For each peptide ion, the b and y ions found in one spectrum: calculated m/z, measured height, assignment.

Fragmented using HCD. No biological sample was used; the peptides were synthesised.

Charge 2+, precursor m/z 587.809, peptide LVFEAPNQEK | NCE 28
147.113	15	y1+
213.160	423	b2+
276.155	15	y2+
308.158	11	y5++
343.677	24	y6++
360.228	64	b3+
404.214	22	y3+
408.198	3	y7++
481.733	140	y8++
489.271	39	b4+
518.257	35	y4+
531.267	11	y9++
560.308	17	b5+
615.310	640	y5+
686.347	620	y6+
815.389	308	y7+
962.458	999	y8+
1028.505	4	b9+
1061.526	58	y9+

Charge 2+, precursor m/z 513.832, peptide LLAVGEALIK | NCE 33
147.113	71	y1+
227.175	625	b2+
260.197	76	y2+
298.213	272	b3+
365.229	23	y7++
373.281	41	y3+
397.281	13	b4+
444.318	53	y4+
457.289	13	y9++
573.361	29	y5+
583.345	10	b6+
630.382	410	y6+
654.382	55	b7+
729.451	296	y7+
800.488	999	y8+
913.572	106	y9+

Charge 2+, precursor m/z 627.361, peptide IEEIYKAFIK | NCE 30
147.113	335	y1+
243.134	947	b2+
260.197	106	y2+
372.177	593	b3+
385.234	17	y6++
407.265	81	y3+
441.776	56	y7++
478.302	192	y4+
485.261	87	b4+
506.297	396	y8++
570.819	609	y9++
606.397	226	y5+
648.324	47	b5+
769.461	752	y6+
847.456	125	b7+
882.545	431	y7+
994.524	215	b8+
1011.587	999	y8+
1107.609	104	b9+
1140.630	382	y9+

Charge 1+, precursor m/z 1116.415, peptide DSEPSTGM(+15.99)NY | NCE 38
182.081	155	y1+
203.066	275	b2+
296.124	999	y2+
332.109	186	b3+
429.162	39	b4+
443.159	260	y3+
500.181	49	y4+
601.229	151	y5+
674.263	78	b7+
688.261	53	y6+
785.313	415	y7+

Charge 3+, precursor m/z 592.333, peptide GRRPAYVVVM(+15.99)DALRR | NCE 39
175.119	999	y1+
185.619	35	b3++
214.130	52	b2+
258.174	327	y4++
269.664	46	b5++
315.688	14	y5++
351.196	148	b6++
370.231	60	b3+
400.730	207	b7++
444.304	22	y3+
450.264	273	b8++
467.284	17	b4+
499.798	85	b9++
515.341	94	y4+
538.321	19	b5+
573.316	23	b10++
630.830	111	b11++
701.384	65	b6+
703.385	19	y12++
800.453	61	b7+
899.521	29	b8+

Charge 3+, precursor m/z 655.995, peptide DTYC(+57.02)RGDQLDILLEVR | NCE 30
175.119	152	y1+
217.082	191	b2+
274.187	330	y2+
315.203	27	y5++
403.230	325	y3+
434.666	23	b7++
498.696	147	b8++
516.314	894	y4+
555.238	113	b9++
612.751	198	b10++
629.398	999	y5+
669.293	77	b11++
696.277	33	b5+
713.904	26	y12++
742.482	448	y6+
793.920	324	y13++
857.509	763	y7+
868.325	211	b7+
875.451	443	y14++
970.593	117	y8+
996.384	429	b8+
1109.468	101	b9+
1224.495	454	b10+
1337.579	90	b11+

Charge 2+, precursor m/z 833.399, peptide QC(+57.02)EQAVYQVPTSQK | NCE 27
147.113	19	y1+
275.171	26	y2+
289.096	132	b2+
362.203	64	y3+
418.139	135	b3+
463.251	35	y4+
475.751	4	y8++
546.198	48	b4+
560.304	999	y5+
617.235	80	b5+
624.833	6	y11++
659.372	216	y6+
689.354	10	y12++
716.303	86	b6+
787.431	130	y7+
879.367	33	b7+
950.494	579	y8+
1007.425	37	b8+
1049.563	246	y9+
1106.494	61	b9+
1120.600	196	y10+
1248.658	71	y11+
1304.594	4	b11+
1377.701	94	y12+
1519.685	3	b13+
1537.732	7	y13+

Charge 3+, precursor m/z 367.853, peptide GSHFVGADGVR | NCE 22
145.061	7	b2+
166.108	33	y3++
175.119	119	y1+
223.622	155	y4++
259.140	67	y5++
264.632	11	b5++
274.187	80	y2+
282.120	75	b3+
287.651	30	y6++
293.143	13	b6++
328.661	38	b7++
331.209	717	y3+
386.175	51	b8++
429.188	131	b4+
446.236	999	y4+
517.273	176	y5+
528.257	154	b5+
574.294	262	y6+
585.278	311	b6+
656.315	126	b7+
771.342	8	b8+

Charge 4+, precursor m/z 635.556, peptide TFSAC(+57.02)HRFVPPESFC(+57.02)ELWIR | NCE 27
175.119	257	y1+
249.123	95	b2+
288.203	251	y2+
294.187	59	y4++
438.723	313	y6++
474.282	839	y3+
506.238	61	b13+++
553.764	293	b9++
555.261	59	b14+++
587.366	722	y4+
602.290	196	b10++
715.338	504	b12++
716.409	898	y5+
758.854	999	b13++
832.388	310	b14++
876.440	807	y6+
912.403	133	b15++
976.925	250	b16++
1023.508	113	y7+
1033.467	96	b17++
1106.520	591	b9+

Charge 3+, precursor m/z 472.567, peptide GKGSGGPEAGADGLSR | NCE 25
175.119	30	y1+
186.124	75	b2+
188.121	4	y3++
216.632	4	y4++
243.145	11	b3+
262.151	186	y2+
271.140	96	b7++
274.145	56	y5++
309.664	57	y6++
330.177	30	b4+
335.661	193	b8++
338.175	59	y7++
371.180	157	b9++
373.693	121	y8++
375.235	104	y3+
387.199	49	b5+
399.691	136	b10++
432.257	620	y4+
435.209	62	b11++
444.220	296	b6+
486.741	57	y10++
492.723	61	b12++
515.252	39	y11++
521.233	10	b13++
541.273	21	b7+
543.762	6	y12++
547.283	999	y5+
587.278	4	y13++
615.789	12	y14++
618.321	320	y6+
670.315	568	b8+
675.342	897	y7+
679.837	3	y15++
741.353	212	b9+
746.379	322	y8+
798.374	266	b10+
869.411	45	b11+
875.422	47	y9+
984.438	5	b12+
1041.460	9	b13+

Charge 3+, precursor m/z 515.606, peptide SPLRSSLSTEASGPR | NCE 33
175.119	61	y1+
185.092	57	b2+
208.616	37	y4++
227.642	7	b4++
244.135	11	y5++
271.158	21	b5++
272.172	67	y2+
298.176	6	b3+
314.674	55	b6++
329.193	254	y3+
359.180	23	y7++
371.216	79	b7++
414.732	43	b8++
416.225	669	y4+
454.277	52	b4+
465.256	17	b9++
487.262	999	y5+
502.754	9	y10++
529.777	23	b10++
541.309	47	b5+
616.305	506	y6+
624.321	37	y12++
628.341	274	b6+
680.863	124	y13++
717.353	269	y7+
729.389	41	y14++
741.425	359	b7+
804.385	212	y8+
828.457	176	b8+
917.469	12	y9+
929.505	109	b9+
1058.548	57	b10+
1091.533	6	y11+
1129.585	9	b11+